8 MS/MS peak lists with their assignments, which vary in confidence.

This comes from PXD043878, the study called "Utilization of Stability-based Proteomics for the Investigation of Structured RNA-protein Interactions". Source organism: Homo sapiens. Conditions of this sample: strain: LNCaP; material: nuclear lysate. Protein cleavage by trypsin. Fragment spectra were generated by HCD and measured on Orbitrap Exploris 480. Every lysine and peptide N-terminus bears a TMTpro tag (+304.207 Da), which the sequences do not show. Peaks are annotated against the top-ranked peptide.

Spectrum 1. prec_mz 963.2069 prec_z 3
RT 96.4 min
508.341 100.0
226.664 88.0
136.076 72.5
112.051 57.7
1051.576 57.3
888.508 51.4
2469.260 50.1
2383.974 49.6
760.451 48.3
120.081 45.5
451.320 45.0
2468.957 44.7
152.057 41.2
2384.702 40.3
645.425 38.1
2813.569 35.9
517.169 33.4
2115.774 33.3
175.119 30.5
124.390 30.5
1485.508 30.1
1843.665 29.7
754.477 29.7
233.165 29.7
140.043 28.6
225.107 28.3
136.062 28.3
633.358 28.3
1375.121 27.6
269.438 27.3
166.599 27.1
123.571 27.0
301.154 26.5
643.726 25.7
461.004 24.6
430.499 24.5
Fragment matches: [(451.320, "y1 +K"), (508.341, "y2 +G"), (754.477, "y4 +FV"), (645.425, "b3 +QVL"), (760.451, "b4 +D"), (888.508, "b5 +Q"), (1051.576, "b6 +Y"), (120.081, "immonium F"), (136.076, "immonium Y")]
Interpretation: QVLDQYLTLLADDPLEFVGK as its M+2 isotope
ID confidence: highly likely
PTMs: only the fixed ones | Cleavages seen: 7 of 19 | Neutral mass: 2886.599 Da (M+2 peak) | Residues the ladder does not order: Q1-L3, L7-E16, F17-V18

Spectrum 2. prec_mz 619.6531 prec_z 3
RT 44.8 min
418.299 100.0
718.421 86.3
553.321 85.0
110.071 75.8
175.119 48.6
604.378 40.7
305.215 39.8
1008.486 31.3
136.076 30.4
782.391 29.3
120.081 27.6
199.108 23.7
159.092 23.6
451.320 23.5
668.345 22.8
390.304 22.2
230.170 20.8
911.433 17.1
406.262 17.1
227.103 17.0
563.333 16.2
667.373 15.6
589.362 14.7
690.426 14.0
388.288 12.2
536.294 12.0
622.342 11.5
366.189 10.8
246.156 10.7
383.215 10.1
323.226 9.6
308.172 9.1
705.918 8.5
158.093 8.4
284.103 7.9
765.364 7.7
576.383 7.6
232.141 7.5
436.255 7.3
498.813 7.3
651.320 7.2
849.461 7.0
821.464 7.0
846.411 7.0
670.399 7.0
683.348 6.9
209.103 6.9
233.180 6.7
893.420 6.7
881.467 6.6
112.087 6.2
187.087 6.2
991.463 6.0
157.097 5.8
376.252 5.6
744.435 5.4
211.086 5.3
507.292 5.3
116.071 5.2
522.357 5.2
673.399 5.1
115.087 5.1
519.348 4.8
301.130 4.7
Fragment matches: [(175.119, "y1 +R"), (246.156, "y2 +A"), (383.215, "y3 +H"), (553.321, "y5 +GL"), (668.345, "y6 +N(+0.98)"), (782.391, "y7 +N"), (911.433, "y8 +E"), (1008.486, "y9 +P"), (418.299, "b1 +L"), (604.378, "b2 +W"), (718.421, "b3 +N"), (849.461, "b4 +M"), (158.093, "y1-NH3"), (366.189, "y3-NH3"), (536.294, "y5-NH3"), (651.320, "y6-NH3"), (765.364, "y7-NH3"), (893.420, "y8-H2O"), (991.463, "y9-NH3"), (390.304, "a1"), (576.383, "a2"), (690.426, "a3"), (821.464, "a4"), (199.108, "PE-CO internal"), (209.103, "HA internal"), (227.103, "PE internal"), (301.130, "WN internal"), (308.172, "GLH internal"), (110.071, "immonium H"), (112.087, "immonium R-NH3"), (159.092, "immonium W"), (305.215, "whole tag")]
Interpretation: LWNMPENN(+0.98)GLHAR
ID confidence: almost certain
PTMs: deamidation on N8 | Cleavages seen: 11 of 12 | Neutral mass: 1855.937 Da | Residues the ladder does not order: G9-L10

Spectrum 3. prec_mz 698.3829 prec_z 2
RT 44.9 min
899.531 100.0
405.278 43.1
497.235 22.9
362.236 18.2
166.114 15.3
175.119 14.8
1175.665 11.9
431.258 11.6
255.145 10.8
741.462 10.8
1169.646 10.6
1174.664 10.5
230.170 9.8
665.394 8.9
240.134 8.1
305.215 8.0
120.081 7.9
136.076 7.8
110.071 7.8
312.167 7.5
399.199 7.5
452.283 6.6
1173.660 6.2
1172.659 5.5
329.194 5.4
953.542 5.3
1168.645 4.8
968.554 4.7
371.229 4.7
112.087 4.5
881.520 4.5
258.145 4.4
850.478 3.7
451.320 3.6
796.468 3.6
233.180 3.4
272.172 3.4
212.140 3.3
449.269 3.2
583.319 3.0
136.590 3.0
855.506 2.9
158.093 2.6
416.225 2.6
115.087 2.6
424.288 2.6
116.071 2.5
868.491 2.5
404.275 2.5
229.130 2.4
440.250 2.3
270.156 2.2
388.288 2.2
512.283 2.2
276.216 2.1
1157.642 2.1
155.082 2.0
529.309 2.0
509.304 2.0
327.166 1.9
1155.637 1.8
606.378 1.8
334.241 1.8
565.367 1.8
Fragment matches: [(175.119, "y1 +R"), (272.172, "y2 +P"), (329.194, "y3 +G"), (416.225, "y4 +S"), (529.309, "y5 +L"), (741.462, "y7 +VL"), (899.531, "y9 +GT"), (362.236, "b1 +G"), (497.235, "b2 +C(+31.99)"), (158.093, "y1-NH3"), (255.145, "y2-NH3"), (312.167, "y3-NH3"), (399.199, "y4-NH3"), (512.283, "y5-NH3"), (881.520, "y9-H2O"), (334.241, "a1"), (155.082, "GP internal"), (240.134, "GTV-H2O internal"), (258.145, "GTV internal"), (371.229, "GTVL internal"), (112.087, "immonium R-NH3"), (305.215, "whole tag")]
Interpretation: GC(+31.99)GTVLLSGPR
ID confidence: highly likely
PTMs: dioxidation on C2 | Cleavages seen: 8 of 10 | Neutral mass: 1394.751 Da | Residues the ladder does not order: G3-T4, V5-L6

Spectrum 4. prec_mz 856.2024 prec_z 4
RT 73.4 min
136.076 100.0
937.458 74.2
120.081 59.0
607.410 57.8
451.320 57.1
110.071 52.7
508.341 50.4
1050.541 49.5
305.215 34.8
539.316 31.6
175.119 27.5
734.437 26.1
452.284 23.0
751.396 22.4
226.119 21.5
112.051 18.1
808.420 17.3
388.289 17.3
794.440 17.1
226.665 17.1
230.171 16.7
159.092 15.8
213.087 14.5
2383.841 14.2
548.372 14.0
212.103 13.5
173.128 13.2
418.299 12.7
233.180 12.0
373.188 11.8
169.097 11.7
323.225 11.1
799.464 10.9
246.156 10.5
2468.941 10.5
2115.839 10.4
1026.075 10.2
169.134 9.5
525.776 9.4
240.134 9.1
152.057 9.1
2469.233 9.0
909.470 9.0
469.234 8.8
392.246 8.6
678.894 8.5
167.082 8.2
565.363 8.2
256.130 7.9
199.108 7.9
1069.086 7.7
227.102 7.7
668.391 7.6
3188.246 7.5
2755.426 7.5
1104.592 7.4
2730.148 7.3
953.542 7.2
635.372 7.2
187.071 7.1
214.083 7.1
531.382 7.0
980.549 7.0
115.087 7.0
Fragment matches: [(451.320, "y1 +K"), (508.341, "y2 +G"), (607.410, "y3 +V"), (953.542, "y14^2"), (1069.086, "y17^2 +SGS"), (1104.592, "y18^2 +A"), (452.284, "b1 +F"), (539.316, "b2 +S"), (751.396, "b4 +PD"), (808.420, "b5 +G"), (937.458, "b6 +E"), (1050.541, "b7 +L"), (909.470, "a6"), (187.071, "GE internal"), (213.087, "PD internal"), (120.081, "immonium F"), (136.076, "immonium Y"), (159.092, "immonium W"), (305.215, "whole tag")]
Interpretation: FSPDGELYASGSEDGTLRLWQTVVGK as its M+1 isotope
ID confidence: highly likely
PTMs: only the fixed ones | Cleavages seen: 12 of 25 | Neutral mass: 3420.780 Da (M+1 peak) | Residues the ladder does not order: P3-D4, S10-S12, E13-V23

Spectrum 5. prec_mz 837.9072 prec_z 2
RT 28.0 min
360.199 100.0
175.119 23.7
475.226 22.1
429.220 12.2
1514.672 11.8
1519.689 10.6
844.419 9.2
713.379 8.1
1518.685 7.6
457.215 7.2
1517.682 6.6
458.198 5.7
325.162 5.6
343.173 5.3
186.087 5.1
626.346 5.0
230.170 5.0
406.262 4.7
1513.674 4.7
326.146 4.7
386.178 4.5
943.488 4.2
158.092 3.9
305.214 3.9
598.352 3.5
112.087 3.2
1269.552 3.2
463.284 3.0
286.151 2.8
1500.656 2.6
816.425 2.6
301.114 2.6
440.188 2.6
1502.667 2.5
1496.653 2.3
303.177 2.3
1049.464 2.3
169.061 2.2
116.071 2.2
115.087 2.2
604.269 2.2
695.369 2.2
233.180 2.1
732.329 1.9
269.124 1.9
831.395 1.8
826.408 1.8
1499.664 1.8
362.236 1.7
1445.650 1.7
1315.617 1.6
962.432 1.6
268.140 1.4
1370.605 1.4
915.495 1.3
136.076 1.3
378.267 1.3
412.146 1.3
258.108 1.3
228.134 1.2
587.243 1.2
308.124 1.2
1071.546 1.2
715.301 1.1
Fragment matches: [(175.119, "y1 +R"), (303.177, "y2 +Q"), (360.199, "y3 +G"), (475.226, "y4 +N(+0.98)"), (604.269, "y5 +E"), (732.329, "y6 +Q"), (831.395, "y7 +V"), (962.432, "y8 +M"), (1049.464, "y9 +S"), (1269.552, "y11 +GY"), (406.262, "b1 +T"), (463.284, "b2 +G"), (626.346, "b3 +Y"), (713.379, "b4 +S"), (844.419, "b5 +M"), (943.488, "b6 +V"), (1071.546, "b7 +Q"), (1315.617, "b9 +EN(+0.98)"), (158.092, "y1-NH3"), (286.151, "y2-NH3"), (343.173, "y3-NH3"), (457.215, "y4-H2O"), (458.198, "y4-NH3"), (587.243, "y5-NH3"), (715.301, "y6-NH3"), (695.369, "b4-H2O"), (826.408, "b5-H2O"), (378.267, "a1"), (598.352, "a3"), (816.425, "a5"), (915.495, "a6"), (186.087, "GQ internal"), (228.134, "VQ internal"), (258.108, "QE internal"), (301.114, "N(+0.98)GQ internal"), (308.124, "GYS internal"), (112.087, "immonium R-NH3"), (136.076, "immonium Y"), (305.214, "whole tag")]
Interpretation: TGYSMVQEN(+0.98)GQR
ID confidence: almost certain
PTMs: deamidation on N9 | Cleavages seen: 11 of 11 | Neutral mass: 1673.800 Da | Residues the ladder does not order: none

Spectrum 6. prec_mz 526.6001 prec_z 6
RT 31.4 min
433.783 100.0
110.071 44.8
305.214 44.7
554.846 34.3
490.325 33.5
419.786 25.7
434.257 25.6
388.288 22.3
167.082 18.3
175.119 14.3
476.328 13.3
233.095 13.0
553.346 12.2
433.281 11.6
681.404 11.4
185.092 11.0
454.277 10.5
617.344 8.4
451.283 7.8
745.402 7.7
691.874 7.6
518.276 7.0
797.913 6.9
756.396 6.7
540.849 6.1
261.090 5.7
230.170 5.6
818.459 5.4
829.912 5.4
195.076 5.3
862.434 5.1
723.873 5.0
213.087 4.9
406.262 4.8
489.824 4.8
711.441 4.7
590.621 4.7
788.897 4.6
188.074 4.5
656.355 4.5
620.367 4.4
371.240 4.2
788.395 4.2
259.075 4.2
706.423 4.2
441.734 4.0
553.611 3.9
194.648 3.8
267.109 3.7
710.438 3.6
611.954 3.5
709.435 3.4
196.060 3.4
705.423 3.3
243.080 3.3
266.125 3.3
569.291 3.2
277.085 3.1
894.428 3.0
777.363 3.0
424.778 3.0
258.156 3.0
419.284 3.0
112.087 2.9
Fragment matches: [(175.119, "y1 +R"), (434.257, "b1 +E"), (433.783, "b2^2 +K"), (490.325, "b3^2 +L"), (554.846, "b4^2 +E"), (620.367, "b5^2 +M"), (258.156, "y2-CH4SO"), (371.240, "y3-CH4SO"), (424.778, "b2-H2O^2"), (406.262, "a1"), (110.071, "immonium H"), (112.087, "immonium R-NH3"), (305.214, "whole tag")]
Interpretation: EKLEMEMEAARHEHQVM(+31.99)LM(+15.99)R
ID confidence: less likely
Other contenders: EKLEMEM(+15.99)EAARHEHQVM(+31.99)LMR (less likely); EKLEMEM(+15.99)EAARHEHQVMLM(+31.99)R (less likely)
Neutral mass: 3153.557 Da

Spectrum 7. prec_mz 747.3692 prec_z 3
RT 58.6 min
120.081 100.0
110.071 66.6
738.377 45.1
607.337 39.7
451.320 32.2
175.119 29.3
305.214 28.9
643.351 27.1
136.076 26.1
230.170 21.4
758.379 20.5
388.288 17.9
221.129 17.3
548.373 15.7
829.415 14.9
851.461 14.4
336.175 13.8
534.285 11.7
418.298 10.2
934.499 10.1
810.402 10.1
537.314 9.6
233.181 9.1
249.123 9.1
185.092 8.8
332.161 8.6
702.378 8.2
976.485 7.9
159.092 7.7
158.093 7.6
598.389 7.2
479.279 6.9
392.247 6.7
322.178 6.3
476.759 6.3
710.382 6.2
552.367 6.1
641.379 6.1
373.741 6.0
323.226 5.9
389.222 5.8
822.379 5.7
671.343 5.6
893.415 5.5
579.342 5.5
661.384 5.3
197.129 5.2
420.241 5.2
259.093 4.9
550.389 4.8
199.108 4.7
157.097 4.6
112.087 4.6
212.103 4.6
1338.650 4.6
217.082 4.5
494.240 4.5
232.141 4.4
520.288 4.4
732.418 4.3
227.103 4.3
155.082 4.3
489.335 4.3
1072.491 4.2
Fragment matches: [(175.119, "y1 +R"), (212.103, "y3^2 +TM(+15.99)"), (494.240, "y4 +A"), (822.379, "y8"), (893.415, "y9 +A"), (392.247, "b1 +S"), (479.279, "b2 +S"), (607.337, "b3 +Q"), (738.377, "b4 +M"), (851.461, "b5 +I"), (158.093, "y1-NH3"), (643.351, "y7-CH4SO"), (758.379, "y8-CH4SO"), (829.415, "y9-CH4SO"), (976.485, "y10-CH4SO"), (934.499, "b6-H2O"), (579.342, "a3"), (710.382, "a4"), (112.087, "immonium R-NH3"), (120.081, "immonium F"), (305.214, "whole tag")]
Interpretation: SSQMITFTFAN(+0.98)GGVATM(+15.99)R
ID confidence: more likely than not
Neutral mass: 2239.086 Da

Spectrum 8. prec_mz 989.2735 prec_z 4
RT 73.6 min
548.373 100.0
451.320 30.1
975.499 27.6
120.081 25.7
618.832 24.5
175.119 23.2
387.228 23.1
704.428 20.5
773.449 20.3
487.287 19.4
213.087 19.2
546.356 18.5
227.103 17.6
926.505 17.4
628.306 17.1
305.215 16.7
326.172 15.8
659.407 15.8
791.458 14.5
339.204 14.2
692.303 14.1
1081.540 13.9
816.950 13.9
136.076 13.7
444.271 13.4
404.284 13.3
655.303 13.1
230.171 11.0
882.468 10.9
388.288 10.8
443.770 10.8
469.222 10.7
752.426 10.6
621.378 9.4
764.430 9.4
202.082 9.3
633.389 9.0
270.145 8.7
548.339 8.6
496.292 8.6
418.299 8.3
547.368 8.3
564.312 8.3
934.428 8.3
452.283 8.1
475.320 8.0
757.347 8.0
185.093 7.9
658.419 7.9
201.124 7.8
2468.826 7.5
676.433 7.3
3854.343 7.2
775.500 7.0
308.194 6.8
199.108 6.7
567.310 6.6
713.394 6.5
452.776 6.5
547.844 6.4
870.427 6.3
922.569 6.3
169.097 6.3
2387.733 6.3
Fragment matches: [(451.320, "y1 +K"), (548.373, "y2 +P"), (676.433, "y3 +Q"), (775.500, "y4 +V"), (922.569, "y5 +F"), (404.284, "b1 +V"), (475.320, "b2 +A"), (546.356, "b3 +A"), (633.389, "b4 +S"), (704.428, "b5 +A"), (791.458, "b6 +S"), (658.419, "y3-H2O"), (659.407, "y3-NH3"), (773.449, "b6-H2O"), (326.172, "PEV internal"), (339.204, "PLQ internal"), (120.081, "immonium F"), (305.215, "whole tag")]
Interpretation: VAASASLSNMVLAPLQSM(+15.99)QQNQDPEVFVQPK as its M+2 isotope
ID confidence: about even
Other contenders: VAASASLSNM(+15.99)VLAPLQSMQQNQDPEVFVQPK as its M+2 isotope (less likely); VAASASLSNMVLAPLQSM(+15.99)QQN(+0.98)QDPEVFVQPK as its M+1 isotope (less likely)
Neutral mass: 3953.065 Da (M+2 peak)